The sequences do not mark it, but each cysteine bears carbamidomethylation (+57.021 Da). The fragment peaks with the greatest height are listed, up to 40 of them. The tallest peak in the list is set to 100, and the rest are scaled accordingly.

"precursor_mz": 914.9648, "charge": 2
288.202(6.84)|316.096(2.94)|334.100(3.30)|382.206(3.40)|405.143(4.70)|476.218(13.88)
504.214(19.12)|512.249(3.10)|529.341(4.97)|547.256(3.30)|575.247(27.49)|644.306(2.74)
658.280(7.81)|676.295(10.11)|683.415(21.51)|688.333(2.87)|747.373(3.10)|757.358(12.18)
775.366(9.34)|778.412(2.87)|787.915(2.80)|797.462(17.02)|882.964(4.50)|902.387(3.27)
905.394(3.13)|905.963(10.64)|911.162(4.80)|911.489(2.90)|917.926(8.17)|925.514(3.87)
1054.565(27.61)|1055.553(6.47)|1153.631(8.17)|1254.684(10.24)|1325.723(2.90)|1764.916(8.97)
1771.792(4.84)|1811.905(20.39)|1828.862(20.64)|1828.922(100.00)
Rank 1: AGEM[Oxidation]VATVEQNPGLQIR
Reliability: 99%
Alternatives: none close
Modified residues: oxidation on M4 | Error: +0.1 ppm | Bond coverage: 10 of 16 | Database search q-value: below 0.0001 | Observed mass: 1827.915 Da | Order not fixed by the main ion series: A1-M4, P12-G13, L14-Q15, I16-R17
Fragment matches: {"y2": 288.202, "internal NPGL": 382.206, "b4": 405.143, "a5": 476.218, "b5": 504.214, "y4": 529.341, "a6": 547.256, "b6": 575.247, "b7-H2O": 658.280, "b7": 676.295, "y6": 683.415, "a8": 747.373, "b8-H2O": 757.358, "b8": 775.366, "y7": 797.462, "p-CH4SO++": 882.964, "p-H2O++": 905.963, "y8": 925.514, "y9": 1054.565, "y10": 1153.631, "y11": 1254.684, "y12": 1325.723, "p": 1828.922}

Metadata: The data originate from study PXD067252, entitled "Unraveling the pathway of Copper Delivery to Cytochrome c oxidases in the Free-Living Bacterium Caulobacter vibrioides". The sample was obtained from Caulobacter vibrioides NA1000. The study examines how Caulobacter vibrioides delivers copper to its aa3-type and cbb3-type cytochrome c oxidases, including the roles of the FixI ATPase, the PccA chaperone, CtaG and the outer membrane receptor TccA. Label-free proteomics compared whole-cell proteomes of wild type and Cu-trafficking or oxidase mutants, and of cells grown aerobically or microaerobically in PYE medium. The sample: strain: NA1000; material: whole cells. The peptides come from proteins digested with trypsin. MS instrument: timsTOF Pro.